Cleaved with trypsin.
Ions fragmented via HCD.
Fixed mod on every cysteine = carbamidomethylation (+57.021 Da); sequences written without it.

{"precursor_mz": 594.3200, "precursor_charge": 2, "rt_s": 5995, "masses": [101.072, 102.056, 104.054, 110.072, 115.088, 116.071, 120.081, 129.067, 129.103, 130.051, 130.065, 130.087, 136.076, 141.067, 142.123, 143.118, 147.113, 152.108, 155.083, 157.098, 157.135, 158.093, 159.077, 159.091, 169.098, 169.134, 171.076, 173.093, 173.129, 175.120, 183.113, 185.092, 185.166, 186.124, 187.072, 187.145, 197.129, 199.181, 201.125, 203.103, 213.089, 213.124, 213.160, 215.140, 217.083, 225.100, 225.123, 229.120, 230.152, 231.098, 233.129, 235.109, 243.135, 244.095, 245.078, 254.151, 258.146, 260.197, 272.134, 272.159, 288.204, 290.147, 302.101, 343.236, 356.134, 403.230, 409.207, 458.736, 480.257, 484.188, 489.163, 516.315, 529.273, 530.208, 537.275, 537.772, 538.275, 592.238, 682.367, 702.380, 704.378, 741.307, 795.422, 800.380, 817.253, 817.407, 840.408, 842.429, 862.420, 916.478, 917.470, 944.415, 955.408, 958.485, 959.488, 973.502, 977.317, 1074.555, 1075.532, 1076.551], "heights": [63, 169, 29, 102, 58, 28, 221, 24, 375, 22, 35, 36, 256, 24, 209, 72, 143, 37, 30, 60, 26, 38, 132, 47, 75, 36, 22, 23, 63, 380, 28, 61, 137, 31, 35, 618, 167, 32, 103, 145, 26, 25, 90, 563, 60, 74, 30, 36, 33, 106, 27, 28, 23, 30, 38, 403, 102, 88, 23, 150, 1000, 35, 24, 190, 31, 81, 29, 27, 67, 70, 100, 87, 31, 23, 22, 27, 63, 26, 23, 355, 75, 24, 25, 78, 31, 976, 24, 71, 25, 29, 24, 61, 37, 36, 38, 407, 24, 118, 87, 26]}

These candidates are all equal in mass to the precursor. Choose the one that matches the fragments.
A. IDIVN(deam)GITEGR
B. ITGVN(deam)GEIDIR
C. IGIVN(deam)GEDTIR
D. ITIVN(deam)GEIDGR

Option B. For the b and y ions, the match counts are 5 for A, 14 for B, 4 for C and 5 for D.

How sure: almost certain, 99%
Identified fragments:
ion	m/z
y_1	175.120
y_2	288.204
y_3	403.230
y_4	516.315
y_6	702.380
y_7	817.407
y_7++	409.207
y_8	916.478
y_8++	458.736
y_9	973.502
y_10	1074.555
y_10++	537.772
b_2	215.140
b_3	272.159
y_1-NH3	158.093
y_7-NH3	800.380
b_2-H2O	197.129
b_3-H2O	254.151
a_2	187.145
internal GV-CO	129.103
internal TG-H2O	141.067
internal GV	157.098
internal TG	159.077
internal GE	187.072
internal ID-CO	201.125
internal EI-H2O	225.123
internal ID	229.120
internal EI	243.135
internal TGV	258.146
internal N(deam)GE	302.101
imm. E	102.056